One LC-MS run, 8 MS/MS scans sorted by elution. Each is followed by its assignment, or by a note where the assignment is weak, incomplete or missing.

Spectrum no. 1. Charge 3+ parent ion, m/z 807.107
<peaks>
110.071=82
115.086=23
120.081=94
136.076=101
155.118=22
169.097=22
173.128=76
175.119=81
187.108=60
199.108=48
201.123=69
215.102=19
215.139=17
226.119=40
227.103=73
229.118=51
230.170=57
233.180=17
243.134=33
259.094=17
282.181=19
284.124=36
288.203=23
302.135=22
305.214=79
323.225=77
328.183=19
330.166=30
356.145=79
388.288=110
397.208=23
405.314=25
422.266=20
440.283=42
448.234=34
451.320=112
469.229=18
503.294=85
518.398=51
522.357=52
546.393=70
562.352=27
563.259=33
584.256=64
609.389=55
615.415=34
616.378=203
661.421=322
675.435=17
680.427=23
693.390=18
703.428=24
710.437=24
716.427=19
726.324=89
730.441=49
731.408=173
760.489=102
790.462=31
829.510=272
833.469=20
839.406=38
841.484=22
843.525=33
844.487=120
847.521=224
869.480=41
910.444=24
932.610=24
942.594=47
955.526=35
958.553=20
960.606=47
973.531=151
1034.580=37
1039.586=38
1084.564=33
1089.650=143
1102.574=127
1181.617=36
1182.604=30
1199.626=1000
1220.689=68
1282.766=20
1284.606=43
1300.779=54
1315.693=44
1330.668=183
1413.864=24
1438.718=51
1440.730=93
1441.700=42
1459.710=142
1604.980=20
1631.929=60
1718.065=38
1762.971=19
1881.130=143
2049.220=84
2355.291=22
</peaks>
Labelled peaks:
mz,ion
169.097,internal VS-H2O
173.128,internal SI-CO
175.119,y1
187.108,internal VS
199.108,internal PE-CO
201.123,internal SI
215.102,internal DV
215.139,internal IE-CO
227.103,internal PE
229.118,internal LD
243.134,internal IE
259.094,internal EE
284.124,internal DVS-H2O
288.203,y2
302.135,internal DVS
305.214,tag ion
330.166,internal SIE
356.145,internal PEE
405.314,a1
469.229,internal PEEL
503.294,y4
518.398,a2
546.393,b2
584.256,internal PEELD
616.378,y5
661.421,b3
731.408,y6
760.489,b4
829.510,b5-H2O
844.487,y7
847.521,b5
932.610,a6
942.594,b6-H2O
955.526,y8-H2O
960.606,b6
973.531,y8
1084.564,y9-H2O
1089.650,b7
1102.574,y9
1181.617,y10-H2O
1182.604,y10-NH3
1199.626,y10
1220.689,b8
1330.668,y11
1441.700,y12-H2O
1459.710,y12
Best hit: K[+304.2071]LDVSIEMPEELDISQLR (99%)
PTMs: a TMTpro tag on K1 | Elemental formula: C99[13C]7H180N24[15N]2O35S | Intensity explained: 66% | Organism: Rattus norvegicus | Precursor neutral mass: 2418.299 Da | Stretches of unproven order: K1-L2, S15-Q16

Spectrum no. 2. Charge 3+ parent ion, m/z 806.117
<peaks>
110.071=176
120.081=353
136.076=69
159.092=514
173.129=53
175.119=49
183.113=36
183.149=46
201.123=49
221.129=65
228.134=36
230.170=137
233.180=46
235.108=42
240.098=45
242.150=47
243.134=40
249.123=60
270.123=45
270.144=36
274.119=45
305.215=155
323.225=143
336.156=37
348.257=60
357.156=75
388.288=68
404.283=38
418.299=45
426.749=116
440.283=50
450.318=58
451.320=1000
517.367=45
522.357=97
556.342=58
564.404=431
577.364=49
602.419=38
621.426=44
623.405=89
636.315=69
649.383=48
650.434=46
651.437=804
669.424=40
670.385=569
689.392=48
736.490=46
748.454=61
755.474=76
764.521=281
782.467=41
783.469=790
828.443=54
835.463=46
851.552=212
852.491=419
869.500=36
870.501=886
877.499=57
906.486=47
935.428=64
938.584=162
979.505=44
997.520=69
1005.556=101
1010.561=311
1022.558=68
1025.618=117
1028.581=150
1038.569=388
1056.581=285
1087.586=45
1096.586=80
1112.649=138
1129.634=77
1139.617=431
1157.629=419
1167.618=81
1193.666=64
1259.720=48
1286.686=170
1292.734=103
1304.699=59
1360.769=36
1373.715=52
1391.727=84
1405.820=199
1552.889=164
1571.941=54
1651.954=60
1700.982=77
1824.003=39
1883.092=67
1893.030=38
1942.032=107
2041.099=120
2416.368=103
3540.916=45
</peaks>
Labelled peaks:
mz,ion
120.081,imm F
159.092,imm W
173.129,internal IS-CO
183.113,internal IS-H2O
201.123,internal IS
221.129,internal TF-CO
228.134,internal NI
235.108,internal FS
249.123,internal TF
274.119,internal SW
305.215,tag ion
336.156,internal TFS
451.320,y1
556.342,b3
564.404,y2
651.437,y3
670.385,b4
755.474,a5
764.521,y4
783.469,b5
851.552,y5
852.491,b6-H2O
870.501,b6
938.584,y6
1025.618,y7
1028.581,a7
1038.569,b7-H2O
1056.581,b7
1112.649,y8
1129.634,a8
1139.617,b8-H2O
1157.629,b8
1259.720,y9
1286.686,b9-H2O
1304.699,b9
1360.769,y10
1373.715,b10-H2O
1391.727,b10
Best hit: [+304.2071]-PPGNISWTFSSSSLSLK[+304.2071] (99%)
PTMs: a TMTpro tag on the N-terminus and a TMTpro tag on K17 | Elemental formula: C98[13C]14H176N22[15N]4O32 | Intensity explained: 68% | Organism: Rattus norvegicus | Precursor neutral mass: 2415.329 Da | Stretches of unproven order: P1-G3

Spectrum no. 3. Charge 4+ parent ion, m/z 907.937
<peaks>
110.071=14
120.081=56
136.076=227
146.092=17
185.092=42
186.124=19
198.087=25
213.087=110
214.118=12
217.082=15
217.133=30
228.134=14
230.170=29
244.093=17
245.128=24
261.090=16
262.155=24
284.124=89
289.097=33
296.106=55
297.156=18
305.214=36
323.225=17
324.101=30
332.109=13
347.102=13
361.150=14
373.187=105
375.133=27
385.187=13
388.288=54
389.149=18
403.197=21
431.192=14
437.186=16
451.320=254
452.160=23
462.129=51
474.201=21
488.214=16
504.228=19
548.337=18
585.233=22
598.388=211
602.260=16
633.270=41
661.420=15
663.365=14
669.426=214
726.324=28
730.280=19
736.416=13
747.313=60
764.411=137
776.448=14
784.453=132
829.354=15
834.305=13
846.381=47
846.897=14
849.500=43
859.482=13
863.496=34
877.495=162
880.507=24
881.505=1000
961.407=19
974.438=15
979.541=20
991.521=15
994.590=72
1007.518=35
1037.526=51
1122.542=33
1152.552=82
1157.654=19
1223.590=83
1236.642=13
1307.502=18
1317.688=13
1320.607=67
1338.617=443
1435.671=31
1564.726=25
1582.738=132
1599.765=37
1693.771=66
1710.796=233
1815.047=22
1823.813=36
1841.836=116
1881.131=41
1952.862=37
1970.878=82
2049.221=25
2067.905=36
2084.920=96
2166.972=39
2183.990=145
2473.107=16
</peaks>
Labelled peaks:
mz,ion
120.081,imm F
136.076,imm Y
185.092,internal DP-CO
186.124,internal NV-CO
213.087,internal DP
214.118,internal NV
217.082,b2
217.133,internal PF-CO
228.134,internal VQ
244.093,internal EN
245.128,internal PF
261.090,internal ME
284.124,internal ADP
289.097,internal QC[+57.0215]
296.106,internal C[+57.0215]Y-CO
305.214,tag ion
324.101,internal C[+57.0215]Y
332.109,b3
347.102,internal C[+57.0215]DA
373.187,internal PFQ
375.133,internal MEN
389.149,internal IC[+57.0215]D
431.192,internal ADPF
437.186,internal C[+57.0215]YL
451.320,y1
452.160,internal QC[+57.0215]Y
462.129,internal C[+57.0215]DAD
474.201,internal MENV
488.214,internal DPFQ
504.228,internal PFQM
548.337,internal DK[+304.2071]
598.388,y2
633.270,internal PFQME
661.420,internal DK[+304.2071]I
663.365,internal DDK[+304.2071]
669.426,y3
736.416,a4
747.313,internal PFQMEN
764.411,b4
776.448,internal DDK[+304.2071]I
784.453,y4
846.897,b12-H2O^2+
849.500,a5
859.482,b5-H2O
863.496,y5-H2O
877.495,b5
881.505,y5
994.590,y6
1037.526,b6
1152.552,b7
1157.654,y7
1223.590,b8
1317.688,y8
1320.607,b9-H2O
1338.617,b9
1435.671,b10
1564.726,b11-H2O
1582.738,b11
1693.771,b12-NH3
1710.796,b12
1823.813,b13-H2O
1841.836,b13
1952.862,b14-H2O
1970.878,b14
2067.905,b15-NH3
2084.920,b15
2166.972,b16-NH3
2183.990,b16
Best hit: TDDK[+304.2071]IC[+57.0215]DADPFQMENVQC[+57.0215]YLPDAFK[+304.2071] (99%)
PTMs: a TMTpro tag on K4, carbamidomethylation on C6, carbamidomethylation on C18 and a TMTpro tag on K25 | Elemental formula: C146[13C]14H244N34[15N]4O51S3 | Intensity explained: 88% | Organism: Rattus norvegicus | Precursor neutral mass: 3627.719 Da | Stretches of unproven order: T1-D2

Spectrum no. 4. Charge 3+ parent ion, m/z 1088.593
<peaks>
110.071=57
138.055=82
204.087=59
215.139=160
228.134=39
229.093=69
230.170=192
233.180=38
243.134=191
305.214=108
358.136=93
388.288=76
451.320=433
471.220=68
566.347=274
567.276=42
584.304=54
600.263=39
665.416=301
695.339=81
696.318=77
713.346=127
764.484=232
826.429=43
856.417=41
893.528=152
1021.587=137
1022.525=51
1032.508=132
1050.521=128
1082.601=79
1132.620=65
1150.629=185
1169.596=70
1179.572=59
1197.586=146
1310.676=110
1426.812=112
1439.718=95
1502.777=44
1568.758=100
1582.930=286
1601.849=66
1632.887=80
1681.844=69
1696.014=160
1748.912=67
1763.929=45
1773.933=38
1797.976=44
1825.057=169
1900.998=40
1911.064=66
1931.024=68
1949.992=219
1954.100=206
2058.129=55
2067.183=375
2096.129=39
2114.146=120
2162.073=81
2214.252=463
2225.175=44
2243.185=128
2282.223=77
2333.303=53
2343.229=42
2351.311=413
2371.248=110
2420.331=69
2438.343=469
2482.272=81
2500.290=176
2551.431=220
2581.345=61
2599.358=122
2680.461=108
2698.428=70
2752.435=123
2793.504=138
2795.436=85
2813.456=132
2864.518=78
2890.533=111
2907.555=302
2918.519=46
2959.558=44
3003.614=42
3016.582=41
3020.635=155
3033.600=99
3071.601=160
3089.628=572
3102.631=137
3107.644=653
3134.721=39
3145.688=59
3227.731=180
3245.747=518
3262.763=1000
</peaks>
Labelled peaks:
mz,ion
110.071,imm H
215.139,a2
228.134,internal IN
229.093,internal NN
243.134,b2
305.214,tag ion
358.136,internal NNE
451.320,y1
471.220,internal INNE
566.347,y2
567.276,b5-NH3
584.304,b5
665.416,y3
695.339,b6-H2O
696.318,b6-NH3
713.346,b6
764.484,y4
826.429,b7
893.528,y5
1021.587,y6
1022.525,a9
1032.508,b9-H2O
1050.521,b9
1132.620,y7-H2O
1150.629,y7
1169.596,a10
1179.572,b10-H2O
1197.586,b10
1310.676,b11
1439.718,b12
1568.758,b13
1582.930,y8
1681.844,b14
1696.014,y9
1825.057,y10
1954.100,y11
2067.183,y12
2096.129,b15-H2O
2114.146,b15
2214.252,y13
2225.175,b16-H2O
2243.185,b16
2333.303,y14-H2O
2351.311,y14
2371.248,b17
2420.331,y15-H2O
2438.343,y15
2482.272,b18-H2O
2500.290,b18
2551.431,y16
2581.345,b19-H2O
2599.358,b19
2680.461,y17
2698.428,b20
2795.436,b21-H2O
2813.456,b21
2890.533,y19-H2O
3003.614,y20-H2O
3134.721,y21
Best hit: ELINNELSHFLEEIK[+304.2071]EQEVVDK[+304.2071] (99%)
PTMs: a TMTpro tag on K15 and a TMTpro tag on K22 | Elemental formula: C133[13C]14H237N31[15N]4O47 | Intensity explained: 58% | Organism: Rattus norvegicus | Precursor neutral mass: 3262.757 Da | Stretches of unproven order: I3-N5

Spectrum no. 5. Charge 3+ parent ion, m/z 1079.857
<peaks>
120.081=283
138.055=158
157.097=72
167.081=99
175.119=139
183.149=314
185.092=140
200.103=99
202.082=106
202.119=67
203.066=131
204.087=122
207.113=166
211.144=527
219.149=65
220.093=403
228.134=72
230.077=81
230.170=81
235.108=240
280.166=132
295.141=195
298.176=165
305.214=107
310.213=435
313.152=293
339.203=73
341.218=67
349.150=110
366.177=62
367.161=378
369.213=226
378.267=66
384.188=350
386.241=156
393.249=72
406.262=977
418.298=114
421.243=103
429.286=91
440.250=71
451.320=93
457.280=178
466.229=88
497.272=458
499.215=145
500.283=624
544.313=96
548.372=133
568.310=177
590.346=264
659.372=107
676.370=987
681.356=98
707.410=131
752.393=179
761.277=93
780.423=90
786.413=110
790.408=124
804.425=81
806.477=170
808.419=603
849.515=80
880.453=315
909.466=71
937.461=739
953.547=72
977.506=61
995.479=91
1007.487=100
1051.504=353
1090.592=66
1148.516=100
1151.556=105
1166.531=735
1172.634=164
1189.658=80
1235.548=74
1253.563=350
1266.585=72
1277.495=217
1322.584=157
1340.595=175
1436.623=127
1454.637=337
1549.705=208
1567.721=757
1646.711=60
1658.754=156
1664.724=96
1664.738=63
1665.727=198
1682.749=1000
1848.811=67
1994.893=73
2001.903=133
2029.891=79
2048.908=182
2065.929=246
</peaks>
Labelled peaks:
mz,ion
120.081,imm F
157.097,internal PS-CO
167.081,internal PS-H2O
183.149,internal PL-CO
185.092,internal PS
200.103,internal QA
202.082,y2-H2O
203.066,y2-NH3
207.113,internal FS-CO
211.144,internal PL
220.093,y2
228.134,internal NL
230.077,internal ND
235.108,internal FS
280.166,internal PSL-H2O
295.141,internal PSQ-H2O
298.176,internal PSL
305.214,tag ion
310.213,internal PLV
313.152,internal PSQ
339.203,internal QPL
349.150,y3-H2O
367.161,y3
369.213,internal APSL
378.267,a1
384.188,internal PSQA
406.262,b1
457.280,internal PLVF
466.229,y4
497.272,internal PSLAQ
544.313,internal PLVFS
590.346,b3
659.372,b4-H2O
676.370,y6
780.423,a5
786.413,y7-H2O
790.408,b5-H2O
804.425,y7
808.419,b5
909.466,a6
937.461,b6
1051.504,b7
1148.516,b8-H2O
1166.531,b8
1172.634,y11
1235.548,b9-H2O
1253.563,b9
1322.584,b10-H2O
1340.595,b10
1436.623,b11-H2O
1454.637,b11
1549.705,b12-H2O
1567.721,b12
1664.738,b13-H2O
1665.727,b13-NH3
1682.749,b13
1848.811,b15-H2O
1994.893,b16
2048.908,b17-NH3
2065.929,b17
Best hit: [+304.2071]-TPSSMENDSSNLDPSQAPSLAQPLVFSN (99%)
PTMs: a TMTpro tag on the N-terminus | Elemental formula: C131[13C]7H218N34[15N]2O51S | Intensity explained: 76% | Organism: Rattus norvegicus | Precursor neutral mass: 3236.549 Da | Stretches of unproven order: P2-S3, S4-M5, P14-Q16, P18-A21, P23-L24, S27-N28

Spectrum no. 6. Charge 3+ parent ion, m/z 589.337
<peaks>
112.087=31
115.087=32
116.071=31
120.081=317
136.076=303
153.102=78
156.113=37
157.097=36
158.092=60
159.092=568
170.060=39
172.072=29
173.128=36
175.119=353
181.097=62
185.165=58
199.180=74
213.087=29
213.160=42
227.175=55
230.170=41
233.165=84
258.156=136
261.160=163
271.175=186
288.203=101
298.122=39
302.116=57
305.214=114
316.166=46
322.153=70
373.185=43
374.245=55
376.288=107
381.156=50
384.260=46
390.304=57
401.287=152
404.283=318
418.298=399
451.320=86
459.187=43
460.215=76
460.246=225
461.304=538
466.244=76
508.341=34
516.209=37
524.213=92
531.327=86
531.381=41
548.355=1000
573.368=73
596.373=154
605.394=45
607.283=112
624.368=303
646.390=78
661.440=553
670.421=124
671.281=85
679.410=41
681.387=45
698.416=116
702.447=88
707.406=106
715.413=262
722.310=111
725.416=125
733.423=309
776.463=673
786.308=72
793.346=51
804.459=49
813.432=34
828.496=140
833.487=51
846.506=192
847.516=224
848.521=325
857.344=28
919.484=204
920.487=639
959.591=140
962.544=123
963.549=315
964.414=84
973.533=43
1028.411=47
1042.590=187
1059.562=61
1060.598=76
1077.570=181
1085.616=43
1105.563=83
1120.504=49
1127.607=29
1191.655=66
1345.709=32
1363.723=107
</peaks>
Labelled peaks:
mz,ion
112.087,imm R-NH3
120.081,imm F
136.076,imm Y
153.102,internal T[-18.0106]P-CO
158.092,y1-NH3
159.092,imm W
175.119,y1
181.097,internal T[-18.0106]P
199.180,internal LL-CO
213.087,internal PD
227.175,internal LL
233.165,internal IF-CO
261.160,internal IF
271.175,y2-NH3
288.203,y2
302.116,internal DW
305.214,tag ion
374.245,internal IFL
376.288,a1
384.260,y3-NH3
401.287,y3
404.283,b1
459.187,internal YT[-18.0106]PD
461.304,b2
531.327,y4-NH3
548.355,y4
596.373,a3
624.368,b3
661.440,y5
679.410,a4
707.406,b4
776.463,a5
804.459,b5
847.516,y6
919.484,b6
962.544,y7
1077.570,a7
1105.563,b7
Best hit: [+304.2071]-VGYT[-18.0106]PDWIFLLR (30%); [+304.2071]-VGYTPD[-18.0106]WIFLLR (30%)
These differ only in where the modification sits.
Precursor neutral mass: 1764.989 Da

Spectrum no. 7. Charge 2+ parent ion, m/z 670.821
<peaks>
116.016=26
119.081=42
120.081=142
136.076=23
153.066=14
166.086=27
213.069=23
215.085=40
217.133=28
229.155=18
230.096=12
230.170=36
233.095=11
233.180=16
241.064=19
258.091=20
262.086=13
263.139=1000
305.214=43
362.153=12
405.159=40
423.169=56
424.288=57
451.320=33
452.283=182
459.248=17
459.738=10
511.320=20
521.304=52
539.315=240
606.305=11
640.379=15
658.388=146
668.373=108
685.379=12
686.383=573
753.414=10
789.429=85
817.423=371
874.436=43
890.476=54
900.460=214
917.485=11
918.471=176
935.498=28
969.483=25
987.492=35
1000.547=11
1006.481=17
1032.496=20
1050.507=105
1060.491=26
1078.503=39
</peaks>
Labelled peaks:
mz,ion
120.081,imm F
166.086,y1
215.085,internal MT-H2O
230.096,internal C[+57.0215]P-CO
233.095,internal MT
258.091,internal C[+57.0215]P
262.086,internal TC[+57.0215]
263.139,y2
305.214,tag ion
405.159,y3-H2O
423.169,y3
424.288,a1
452.283,b1
511.320,a2
521.304,b2-H2O
539.315,b2
658.388,a3
668.373,b3-H2O
686.383,b3
789.429,a4
817.423,b4
890.476,a5
900.460,b5-H2O
918.471,b5
1050.507,a6
1060.491,b6-H2O
1078.503,b6
Best hit: [+304.2071]-FSFMTC[+57.0215]PF (99%)
PTMs: a TMTpro tag on the N-terminus and carbamidomethylation on C6 | Elemental formula: C57[13C]7H90N10[15N]2O15S2 | Intensity explained: 87% | Organism: Rattus norvegicus | Precursor neutral mass: 1339.627 Da | Stretches of unproven order: none

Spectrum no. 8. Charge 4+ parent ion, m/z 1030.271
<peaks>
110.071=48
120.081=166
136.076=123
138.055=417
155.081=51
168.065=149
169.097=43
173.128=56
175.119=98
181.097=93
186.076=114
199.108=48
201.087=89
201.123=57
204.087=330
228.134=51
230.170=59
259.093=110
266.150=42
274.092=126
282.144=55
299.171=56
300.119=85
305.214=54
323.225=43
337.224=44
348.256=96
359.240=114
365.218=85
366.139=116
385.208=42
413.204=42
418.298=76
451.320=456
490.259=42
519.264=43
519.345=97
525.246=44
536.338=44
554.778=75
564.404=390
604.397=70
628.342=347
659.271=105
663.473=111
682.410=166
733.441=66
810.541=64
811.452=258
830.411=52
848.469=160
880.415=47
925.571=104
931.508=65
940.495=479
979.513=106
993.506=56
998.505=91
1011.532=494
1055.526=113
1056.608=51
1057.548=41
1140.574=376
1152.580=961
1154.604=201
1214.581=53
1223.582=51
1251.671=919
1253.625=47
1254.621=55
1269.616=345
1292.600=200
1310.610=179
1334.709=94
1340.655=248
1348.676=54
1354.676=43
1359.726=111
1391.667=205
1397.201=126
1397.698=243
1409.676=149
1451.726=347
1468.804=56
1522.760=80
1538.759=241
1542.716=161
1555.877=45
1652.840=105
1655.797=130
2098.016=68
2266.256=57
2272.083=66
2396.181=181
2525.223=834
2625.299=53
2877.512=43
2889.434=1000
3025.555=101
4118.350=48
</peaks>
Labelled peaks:
mz,ion
136.076,imm Y
175.119,y1
266.150,y5^2+
299.171,internal QVA
305.214,tag ion
359.240,y3
519.264,y10-H2O^2+
519.345,b2
525.246,internal PGPAW[+15.9949]
628.342,y6
682.410,b3
811.452,b4
830.411,y7
940.495,b5
998.505,y9
1011.532,b6
1055.526,y10
1140.574,b7
1152.580,y11
1253.625,y12
1254.621,y12 isotope
1269.616,b8
1340.655,b9
1354.676,y13
1409.676,b10-H2O
1451.726,y14
1538.759,y15
1542.716,b11
1655.797,b12
2098.016,b16
2396.181,b19
Best hit: [+304.2071]-TLYEEAEEASDISQQVANLAISPTTPGPAW[+15.9949]PGDALR (70%)
Precursor neutral mass: 4117.055 Da

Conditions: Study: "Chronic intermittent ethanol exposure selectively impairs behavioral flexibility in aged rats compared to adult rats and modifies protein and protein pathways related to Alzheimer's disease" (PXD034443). The sample analysed here came from Rattus norvegicus. Young adult (8 weeks) and aged (70 weeks) rats received ethanol or water by gavage every other day ten times, then were tested for spatial memory and behavioral flexibility. Hippocampal proteomes and phosphoproteomes were compared between ethanol- and water-treated rats within each age group using TMTpro multiplexing, with one plex per age group fractionated into many runs. Sample conditions: material: hippocampus; time: young adult (8 weeks old at start); tmt mix: ethanol gavage and water gavage rats; fraction: 19. The peptides come from proteins digested with trypsin. Instrument for these spectra: Q Exactive HF.